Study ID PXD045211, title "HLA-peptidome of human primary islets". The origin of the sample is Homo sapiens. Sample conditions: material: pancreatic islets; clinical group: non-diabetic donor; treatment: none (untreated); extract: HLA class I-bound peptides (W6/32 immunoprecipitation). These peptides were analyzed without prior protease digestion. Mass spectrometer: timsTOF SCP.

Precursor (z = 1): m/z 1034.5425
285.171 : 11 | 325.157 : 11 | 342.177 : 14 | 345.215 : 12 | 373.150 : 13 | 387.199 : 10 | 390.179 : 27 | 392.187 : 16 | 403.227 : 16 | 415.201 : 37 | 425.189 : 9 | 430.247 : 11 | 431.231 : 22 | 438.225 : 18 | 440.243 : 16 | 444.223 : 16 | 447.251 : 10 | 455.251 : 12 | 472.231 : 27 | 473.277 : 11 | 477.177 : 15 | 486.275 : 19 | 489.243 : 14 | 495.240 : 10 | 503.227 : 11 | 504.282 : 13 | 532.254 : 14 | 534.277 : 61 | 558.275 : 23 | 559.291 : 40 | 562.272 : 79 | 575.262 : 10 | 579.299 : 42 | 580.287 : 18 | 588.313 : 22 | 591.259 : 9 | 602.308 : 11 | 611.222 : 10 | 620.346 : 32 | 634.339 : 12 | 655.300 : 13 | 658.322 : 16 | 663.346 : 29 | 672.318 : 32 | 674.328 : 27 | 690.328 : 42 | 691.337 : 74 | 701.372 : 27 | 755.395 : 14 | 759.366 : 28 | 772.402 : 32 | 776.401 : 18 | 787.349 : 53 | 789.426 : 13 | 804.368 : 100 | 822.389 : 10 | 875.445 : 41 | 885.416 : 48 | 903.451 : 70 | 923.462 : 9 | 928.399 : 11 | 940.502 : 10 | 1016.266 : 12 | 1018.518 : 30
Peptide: MPSVFQNVL (high)
Modifications: none; Error: +8.3 ppm; Intensity explained: 48%; Source protein: Zinc finger protein 217 (ZNF217, O75362); Protein positions: 579-587; Protein's organism: Homo sapiens; Measured neutral mass: 1033.535 Da
Marked peaks: 804.368 = b7; 562.272 = b5; 903.451 = b8; 534.277 = a5; 787.349 = b7-NH3; 885.416 = b8-H2O; 690.328 = b6; 875.445 = a8; 559.291 = int(PSVFQ); 415.201 = b4; 672.318 = b6-H2O; 620.346 = y5; 390.179 = int(FQN); 431.231 = int(PSVF); 489.243 = int(VFQN); 342.177 = int(QNV); 789.426 = y7-NH3; 345.215 = y3; 473.277 = y4